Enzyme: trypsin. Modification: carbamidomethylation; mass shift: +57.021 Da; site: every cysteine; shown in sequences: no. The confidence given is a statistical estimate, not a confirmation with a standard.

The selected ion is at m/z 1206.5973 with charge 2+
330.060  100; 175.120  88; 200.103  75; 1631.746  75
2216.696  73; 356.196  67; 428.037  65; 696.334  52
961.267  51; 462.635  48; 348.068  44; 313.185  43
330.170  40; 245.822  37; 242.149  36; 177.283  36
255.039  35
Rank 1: AQINQIIFDELCLGTFSEASR
Estimated probability: 90%
Mods: only the fixed ones | Monoisotopic mass: 2411.1791 Da | Mass error: +0.4 ppm | Explained intensity: 41% | Precursor neutral mass: 2411.180 Da | Stretches of unproven order: A1-Q2, N4-I7, F8-T15, F16-S20
Peak labels:
m/z 175.120: y_1
m/z 200.103: b_2
m/z 1631.746: y_14
m/z 356.196: int(QIN)
m/z 696.334: y_6
m/z 313.185: b_3